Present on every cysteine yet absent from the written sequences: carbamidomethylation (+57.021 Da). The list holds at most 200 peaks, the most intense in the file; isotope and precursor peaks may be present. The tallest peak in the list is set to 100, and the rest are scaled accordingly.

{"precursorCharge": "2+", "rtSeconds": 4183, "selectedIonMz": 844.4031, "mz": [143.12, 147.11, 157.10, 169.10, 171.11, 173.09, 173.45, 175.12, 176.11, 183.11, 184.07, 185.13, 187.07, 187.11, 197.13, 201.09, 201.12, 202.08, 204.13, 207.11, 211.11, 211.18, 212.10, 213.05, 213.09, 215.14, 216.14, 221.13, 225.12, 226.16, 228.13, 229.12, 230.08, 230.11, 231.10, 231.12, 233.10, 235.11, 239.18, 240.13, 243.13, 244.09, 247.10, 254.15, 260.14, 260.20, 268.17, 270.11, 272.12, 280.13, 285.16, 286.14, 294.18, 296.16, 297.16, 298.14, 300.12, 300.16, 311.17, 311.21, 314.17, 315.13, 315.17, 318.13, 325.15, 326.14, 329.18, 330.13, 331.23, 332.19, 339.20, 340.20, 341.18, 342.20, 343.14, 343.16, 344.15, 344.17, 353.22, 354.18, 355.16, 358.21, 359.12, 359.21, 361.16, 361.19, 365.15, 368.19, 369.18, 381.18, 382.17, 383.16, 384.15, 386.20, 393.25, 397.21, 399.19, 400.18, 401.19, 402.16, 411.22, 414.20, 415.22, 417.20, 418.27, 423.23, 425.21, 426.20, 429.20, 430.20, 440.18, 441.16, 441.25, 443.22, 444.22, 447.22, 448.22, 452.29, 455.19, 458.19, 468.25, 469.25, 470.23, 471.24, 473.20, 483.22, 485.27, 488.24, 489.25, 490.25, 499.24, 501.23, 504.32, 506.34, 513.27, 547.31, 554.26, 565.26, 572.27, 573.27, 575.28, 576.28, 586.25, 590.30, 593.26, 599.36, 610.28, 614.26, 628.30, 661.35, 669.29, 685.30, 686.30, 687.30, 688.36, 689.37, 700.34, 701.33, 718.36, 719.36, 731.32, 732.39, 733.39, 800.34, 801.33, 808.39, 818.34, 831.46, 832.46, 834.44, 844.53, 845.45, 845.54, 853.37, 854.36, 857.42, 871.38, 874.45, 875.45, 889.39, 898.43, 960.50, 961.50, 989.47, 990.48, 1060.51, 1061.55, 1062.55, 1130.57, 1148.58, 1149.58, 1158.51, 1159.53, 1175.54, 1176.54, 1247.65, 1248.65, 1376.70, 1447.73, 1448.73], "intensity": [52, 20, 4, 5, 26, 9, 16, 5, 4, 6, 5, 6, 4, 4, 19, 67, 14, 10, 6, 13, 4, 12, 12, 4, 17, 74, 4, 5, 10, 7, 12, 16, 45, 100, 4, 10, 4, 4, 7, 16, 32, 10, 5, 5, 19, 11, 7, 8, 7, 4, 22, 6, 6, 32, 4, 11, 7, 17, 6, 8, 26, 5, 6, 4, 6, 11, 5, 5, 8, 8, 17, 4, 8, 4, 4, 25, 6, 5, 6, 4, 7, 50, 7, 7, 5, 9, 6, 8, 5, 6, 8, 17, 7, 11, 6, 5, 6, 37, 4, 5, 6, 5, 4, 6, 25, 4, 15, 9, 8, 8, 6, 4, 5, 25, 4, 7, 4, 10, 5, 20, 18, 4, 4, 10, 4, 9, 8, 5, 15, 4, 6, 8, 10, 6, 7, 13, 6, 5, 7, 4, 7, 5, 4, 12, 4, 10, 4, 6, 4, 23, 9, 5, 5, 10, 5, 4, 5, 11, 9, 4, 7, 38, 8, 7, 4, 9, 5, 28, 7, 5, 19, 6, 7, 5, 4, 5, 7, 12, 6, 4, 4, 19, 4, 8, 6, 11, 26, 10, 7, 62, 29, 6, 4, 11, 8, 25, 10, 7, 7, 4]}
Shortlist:
1. GLNDLDADGVQTMKPN [0.99]
Chemical formula: C69H114N20O27S; Error: +2.0 ppm; Backbone bonds with an ion: 13 of 15; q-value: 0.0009; Organism: Fusobacterium nucleatum; Specificity: one end was not made by the enzyme; Residues whose order the peaks leave open: G1-L2, P15-N16
Interpreted peaks: a2 143.12, b2 171.11, y2-H2O 212.10, y2-NH3 213.09, y2 230.11, y2 M+1 231.12, ADG internal 244.09, DGV internal 272.12, b3 285.16, LDA internal 300.16, VQT-H2O internal 311.17, VQT internal 329.18, y3-H2O 340.20, y3-NH3 341.18, QTM-H2O internal 343.14, LND internal 343.16, DLD internal 344.15, LND internal M+1 344.17, y3 358.21, DADG internal 359.12, y3 M+1 359.21, QTM internal 361.16, TMK internal 361.19, b4-H2O 382.17, b4-NH3 383.16, GVQT internal 386.20, b4 400.18, b4 M+1 401.19, NDLD internal 458.19, y4-H2O 471.24, a5 485.27, y4 489.25, y4 M+1 490.25, b5 513.27, y5 590.30, b6-H2O 610.28, b6 628.30, y6-H2O 700.34, y6-NH3 701.33, y6 718.36, y6 M+1 719.36, b9-H2O 853.37, y8-NH3 857.42, b9 871.38, y8 874.45, y8 M+1 875.45, y9 989.47, y9 M+1 990.48, y10 1060.51, y11-NH3 1158.51, y11 1175.54, y11 M+1 1176.54

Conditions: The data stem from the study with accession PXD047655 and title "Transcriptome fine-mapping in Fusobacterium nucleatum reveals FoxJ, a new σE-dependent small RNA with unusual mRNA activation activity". The sample is from Fusobacterium nucleatum subsp. nucleatum ATCC 23726. Sample conditions: strain: ATCC 23726; material: cells; genome: NZ_CP028109.1. The peptides result from digestion with trypsin. Fragmentation: HCD; instrument: Orbitrap Fusion.